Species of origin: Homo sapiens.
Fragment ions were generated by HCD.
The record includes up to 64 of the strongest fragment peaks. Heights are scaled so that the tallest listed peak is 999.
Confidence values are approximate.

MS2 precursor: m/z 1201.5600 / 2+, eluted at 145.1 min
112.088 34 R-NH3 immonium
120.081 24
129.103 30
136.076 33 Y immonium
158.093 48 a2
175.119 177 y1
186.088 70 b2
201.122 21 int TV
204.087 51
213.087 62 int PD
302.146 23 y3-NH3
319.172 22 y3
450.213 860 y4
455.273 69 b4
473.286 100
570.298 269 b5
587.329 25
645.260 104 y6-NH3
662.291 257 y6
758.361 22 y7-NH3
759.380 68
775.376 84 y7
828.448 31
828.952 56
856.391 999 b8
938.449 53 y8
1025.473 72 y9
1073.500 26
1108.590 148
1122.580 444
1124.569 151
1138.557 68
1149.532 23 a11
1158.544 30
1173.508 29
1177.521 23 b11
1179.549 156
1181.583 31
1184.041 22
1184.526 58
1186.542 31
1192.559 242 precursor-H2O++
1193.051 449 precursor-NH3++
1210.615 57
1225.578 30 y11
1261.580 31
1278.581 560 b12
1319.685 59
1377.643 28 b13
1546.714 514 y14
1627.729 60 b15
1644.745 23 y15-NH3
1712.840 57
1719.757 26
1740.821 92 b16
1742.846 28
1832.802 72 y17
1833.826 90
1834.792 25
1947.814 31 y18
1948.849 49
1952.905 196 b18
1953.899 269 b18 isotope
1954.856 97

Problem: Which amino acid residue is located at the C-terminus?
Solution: Arginine, R.

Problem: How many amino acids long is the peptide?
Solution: It contains 22 residues.

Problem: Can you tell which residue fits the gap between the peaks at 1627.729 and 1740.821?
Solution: The gap is 113.092, which matches leucine or isoleucine (L/I), residue mass 113.084.

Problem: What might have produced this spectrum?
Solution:
- ANIRDNGDGTYTVSYLPDMSGR [high]

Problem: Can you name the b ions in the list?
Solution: b2, b4, b5, b8, b11, b12, b13, b15, b16 and b18.

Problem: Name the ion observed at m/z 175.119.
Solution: It is y1 at m/z 175.119: the last residue (R), charge 1+.

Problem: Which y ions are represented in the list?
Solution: y1, y3, y4, y6, y7, y8, y9, y11, y14, y17 and y18.

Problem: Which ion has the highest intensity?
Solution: Identity of m/z 856.391: b8 - the first 8 residues (ANIRDNGD), charge 1+.